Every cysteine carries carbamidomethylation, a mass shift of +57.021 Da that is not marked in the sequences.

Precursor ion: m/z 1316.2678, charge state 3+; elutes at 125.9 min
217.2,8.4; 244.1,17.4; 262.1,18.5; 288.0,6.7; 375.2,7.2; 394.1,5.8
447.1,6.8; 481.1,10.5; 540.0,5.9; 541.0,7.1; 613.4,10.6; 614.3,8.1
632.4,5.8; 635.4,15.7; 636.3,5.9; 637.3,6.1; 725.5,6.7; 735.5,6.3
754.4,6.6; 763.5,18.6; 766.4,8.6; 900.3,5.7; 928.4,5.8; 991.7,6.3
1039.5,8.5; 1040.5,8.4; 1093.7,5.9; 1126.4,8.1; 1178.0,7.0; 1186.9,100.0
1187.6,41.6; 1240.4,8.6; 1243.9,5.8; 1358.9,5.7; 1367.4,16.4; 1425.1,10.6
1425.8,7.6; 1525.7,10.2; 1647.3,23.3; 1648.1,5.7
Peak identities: 766.4 -> y7+, 1039.5 -> y10+ +GES, 1126.4 -> y11+ +S, 1240.4 -> y12+ +N, 1525.7 -> y15+ +PST, 763.5 -> y15++, 1186.9 -> y22++, 1243.9 -> y23++ +D, 1367.4 -> y25++ +VF, 1425.1 -> y26++ +D, 262.1 -> b3+ +SSS, 244.1 -> b3-H2O+, 375.2 -> b4-H2O+, 637.3 -> b6-H2O+
Call: SSSMFDPFSIDVFDPFRELGFPSTNSGESSAFANTR (prob. 90%)
Modified residues: none
Formula: C175H252N44O59S
Calculated mass: 3945.7792 Da
Cleavages seen: 10 of 35
Precursor neutral mass: 3945.782 Da

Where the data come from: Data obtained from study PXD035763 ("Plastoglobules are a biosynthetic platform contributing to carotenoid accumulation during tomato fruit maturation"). The material is from Solanum lycopersicum. Recorded for this sample: strain: Micro-Tom; material: fruit plastoglobules. For digestion, trypsin was used. Instrument used: Orbitrap Exploris 480. The fragment scans are low resolution (about ±0.5 m/z).